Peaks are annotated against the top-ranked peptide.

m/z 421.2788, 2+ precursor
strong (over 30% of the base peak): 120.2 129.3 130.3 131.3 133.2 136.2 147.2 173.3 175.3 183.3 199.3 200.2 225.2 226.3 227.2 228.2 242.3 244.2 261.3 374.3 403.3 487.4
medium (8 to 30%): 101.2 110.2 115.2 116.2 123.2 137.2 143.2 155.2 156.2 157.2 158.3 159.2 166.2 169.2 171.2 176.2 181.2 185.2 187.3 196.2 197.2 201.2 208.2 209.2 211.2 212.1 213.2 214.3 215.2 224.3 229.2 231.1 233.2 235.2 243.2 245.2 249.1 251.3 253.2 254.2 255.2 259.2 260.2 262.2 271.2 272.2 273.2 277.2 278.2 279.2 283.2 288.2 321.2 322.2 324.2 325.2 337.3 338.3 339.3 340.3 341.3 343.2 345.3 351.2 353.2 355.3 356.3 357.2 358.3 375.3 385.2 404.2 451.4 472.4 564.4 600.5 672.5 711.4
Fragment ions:
  147.2 y1
  261.3 y2
  374.3 y3
  487.4 y4
  600.5 y5
  242.3 b2
  355.3 b3
  129.3 y1-H2O
  224.3 b2-H2O
  225.2 b2-NH3
  337.3 b3-H2O
  338.3 b3-NH3
  451.4 b4-NH3
  214.3 a2
  244.2 y4²⁺ or y2-NH3
Top candidate: LQILLNK
ID confidence: very likely, 90%
Could also be: LQILINK - long shot, 5%
Mods: none
Elemental formula: C39H72N10O10
Theoretical neutral mass: 840.5433 Da
Precursor mass error: -0.3 ppm
Bond coverage: 5 of 6
Neutral mass: 840.543 Da

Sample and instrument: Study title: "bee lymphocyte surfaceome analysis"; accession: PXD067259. Material from Apis mellifera was analysed. Proteins were subjected to digestion with trypsin. MS2 spectra: HCD, acquired on Orbitrap Exploris 240. Fragments were measured at unit resolution, so match them within 0.5 m/z.